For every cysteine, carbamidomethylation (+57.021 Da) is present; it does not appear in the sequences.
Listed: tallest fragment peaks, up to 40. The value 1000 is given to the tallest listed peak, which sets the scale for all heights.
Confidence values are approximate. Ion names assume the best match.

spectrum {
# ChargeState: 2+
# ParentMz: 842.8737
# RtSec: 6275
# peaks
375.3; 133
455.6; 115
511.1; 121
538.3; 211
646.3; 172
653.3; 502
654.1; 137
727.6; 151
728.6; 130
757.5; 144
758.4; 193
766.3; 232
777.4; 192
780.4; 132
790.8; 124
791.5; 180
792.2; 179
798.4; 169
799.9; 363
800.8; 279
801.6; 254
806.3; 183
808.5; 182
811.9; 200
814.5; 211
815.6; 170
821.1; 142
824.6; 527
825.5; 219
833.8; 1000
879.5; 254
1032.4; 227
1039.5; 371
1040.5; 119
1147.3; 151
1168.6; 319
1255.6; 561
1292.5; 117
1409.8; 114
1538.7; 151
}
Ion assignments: {"y3 +VEK": 375.3, "y4 +Y": 538.3, "y5 +D": 653.3, "y6 +I": 766.3, "y7 +I": 879.5, "y8 +C": 1039.5, "y9 +E": 1168.6, "y10 +S": 1255.6, "y14 2+": 814.5, "b7": 646.3, "b8 +C": 806.3, "b10 +II": 1032.4, "b11 +D": 1147.3, "b14 +YVE": 1538.7, "b12-H2O": 1292.5, "precursor-H2O 2+": 833.8, "y8 13C": 1040.5}
Proposed peptide: GGDEASECIIDYVEK (confidence 99%)
Mods: only the fixed ones; Matched intensity: 53%; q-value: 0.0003; Measured neutral mass: 1683.733 Da

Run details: The sample was obtained from Canis lupus familiaris. Sample conditions: strain: MDCK; material: extracellular vesicles from conditioned medium; medium: MEM with 5% exosome-depleted FBS; extract: ultracentrifugation pellet, tryptic digest. Proteolysis: trypsin. Mass spectrometer: LTQ Orbitrap Elite. MS2 resolution: low (0.5 m/z tolerance).